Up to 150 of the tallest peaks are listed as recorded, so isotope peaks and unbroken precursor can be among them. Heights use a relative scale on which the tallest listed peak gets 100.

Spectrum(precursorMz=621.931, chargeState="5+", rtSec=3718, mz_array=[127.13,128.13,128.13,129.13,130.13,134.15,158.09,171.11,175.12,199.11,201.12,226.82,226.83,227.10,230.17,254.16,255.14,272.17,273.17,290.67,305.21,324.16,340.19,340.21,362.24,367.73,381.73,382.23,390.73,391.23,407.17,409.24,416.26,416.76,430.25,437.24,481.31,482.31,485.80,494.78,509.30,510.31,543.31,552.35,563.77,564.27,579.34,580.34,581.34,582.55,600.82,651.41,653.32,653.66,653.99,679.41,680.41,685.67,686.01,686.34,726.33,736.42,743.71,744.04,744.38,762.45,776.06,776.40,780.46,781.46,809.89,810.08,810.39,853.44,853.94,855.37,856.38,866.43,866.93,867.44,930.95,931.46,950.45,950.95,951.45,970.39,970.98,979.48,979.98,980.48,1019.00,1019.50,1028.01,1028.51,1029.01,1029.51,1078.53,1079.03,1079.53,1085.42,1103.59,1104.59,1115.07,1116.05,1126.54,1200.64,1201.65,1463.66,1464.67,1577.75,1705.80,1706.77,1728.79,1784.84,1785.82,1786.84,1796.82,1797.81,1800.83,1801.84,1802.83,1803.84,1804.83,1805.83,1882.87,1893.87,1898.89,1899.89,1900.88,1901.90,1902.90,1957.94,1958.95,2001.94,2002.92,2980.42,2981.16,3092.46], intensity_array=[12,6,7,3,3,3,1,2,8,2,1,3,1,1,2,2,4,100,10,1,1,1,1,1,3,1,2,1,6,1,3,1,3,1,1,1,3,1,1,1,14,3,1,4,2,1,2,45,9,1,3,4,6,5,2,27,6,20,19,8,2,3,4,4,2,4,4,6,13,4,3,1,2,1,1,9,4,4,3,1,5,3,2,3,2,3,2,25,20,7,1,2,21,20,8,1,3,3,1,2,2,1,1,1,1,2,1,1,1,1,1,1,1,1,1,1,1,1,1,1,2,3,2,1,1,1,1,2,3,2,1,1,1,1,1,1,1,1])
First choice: (+304.21)-GFAVTPPELTK(+304.21)DDERYPGHDPR [90%]
Modified residues: a TMTpro tag on the N-terminus and a TMTpro tag on K11
Chemical formula: C126[13C]14H215N33[15N]4O42
Monoisotopic mass: 3104.6176 Da
Explained intensity: 58%
Bond coverage: 9 of 21
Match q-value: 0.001
Precursor neutral mass: 3104.619 Da
Interpreted peaks: 127.13 (tag reporter), 128.13 (tag reporter), 128.13 (tag reporter), 129.13 (tag reporter), 130.13 (tag reporter), 134.15 (tag reporter), 158.09 (y1-NH3), 171.11 (internal AV), 175.12 (y1), 199.11 (internal TP), 201.12 (internal VT), 227.10 (internal PE), 254.16 (y2-H2O), 255.14 (y2-NH3), 272.17 (y2), 273.17 (y2+i), 305.21 (cleaved tag), 324.16 (internal PPE), 340.19 (internal PEL), 362.24 (b1), 407.17 (internal PGHD), 437.24 (internal PPEL), 481.31 (a2), 482.31 (a2+i), 509.30 (b2), 510.31 (b2+i), 552.35 (a3), 563.77 (y9^2), 564.27 (y9^2+i), 580.34 (b3), 581.34 (b3+i), 651.41 (a4), 679.41 (b4), 680.41 (b4+i), 743.71 (y16^3), 744.04 (y16^3+i), 744.38 (y16^3+2i), 762.45 (b5-H2O), 776.06 (y17^3), 776.40 (y17^3+i), 780.46 (b5), 781.46 (b5+i), 979.48 (y8-H2O), 980.48 (y8-H2O+i), 1115.07 (y16^2), 1126.54 (y9)

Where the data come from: The protease here was trypsin. Instrument used: Orbitrap Fusion Lumos.